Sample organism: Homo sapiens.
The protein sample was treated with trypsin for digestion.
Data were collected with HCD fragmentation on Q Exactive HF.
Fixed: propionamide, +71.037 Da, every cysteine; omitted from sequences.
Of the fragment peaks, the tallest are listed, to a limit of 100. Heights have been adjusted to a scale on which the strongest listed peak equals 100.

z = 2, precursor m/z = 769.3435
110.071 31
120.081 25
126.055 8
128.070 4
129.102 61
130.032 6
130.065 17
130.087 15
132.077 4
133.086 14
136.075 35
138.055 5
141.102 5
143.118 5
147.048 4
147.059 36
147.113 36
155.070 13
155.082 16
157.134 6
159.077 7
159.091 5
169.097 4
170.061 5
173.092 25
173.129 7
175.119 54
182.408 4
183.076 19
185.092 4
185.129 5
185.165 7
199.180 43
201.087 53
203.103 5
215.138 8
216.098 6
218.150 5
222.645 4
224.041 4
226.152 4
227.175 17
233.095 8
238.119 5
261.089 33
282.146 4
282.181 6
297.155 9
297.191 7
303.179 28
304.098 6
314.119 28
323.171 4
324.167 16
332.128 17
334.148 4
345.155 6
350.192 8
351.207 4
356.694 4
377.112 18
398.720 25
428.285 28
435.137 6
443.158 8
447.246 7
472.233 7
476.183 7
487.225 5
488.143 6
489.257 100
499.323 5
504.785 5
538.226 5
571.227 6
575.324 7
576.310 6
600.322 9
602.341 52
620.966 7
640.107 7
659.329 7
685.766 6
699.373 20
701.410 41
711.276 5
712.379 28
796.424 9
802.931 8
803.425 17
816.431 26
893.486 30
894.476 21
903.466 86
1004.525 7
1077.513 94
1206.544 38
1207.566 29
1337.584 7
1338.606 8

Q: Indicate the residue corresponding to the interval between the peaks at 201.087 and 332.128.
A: Between the peaks lies a gap of 131.041, matching methionine (M), for which the residue mass is 131.040.

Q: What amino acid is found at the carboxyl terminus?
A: R, that is, arginine.

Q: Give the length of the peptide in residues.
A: 12 residues long.

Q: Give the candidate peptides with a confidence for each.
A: EAMECSDVIWQR (0.99)

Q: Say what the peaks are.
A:
159.09 → imm(W)
173.09 → a2
175.12 → y1
183.08 → b2-H2O
201.09 → b2
233.10 → internal ME-CO
261.09 → internal ME
303.18 → y2
304.10 → internal EC
314.12 → b3-H2O
332.13 → b3
377.11 → internal CSD
435.14 → internal MEC
443.16 → b4-H2O
472.23 → y3-NH3
476.18 → internal CSDV
489.26 → y3
602.34 → y4
701.41 → y5
816.43 → y6
903.47 → y7
1077.51 → y8
1206.54 → y9
1337.58 → y10

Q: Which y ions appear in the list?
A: y1, y2, y3, y4, y5, y6, y7, y8, y9 and y10.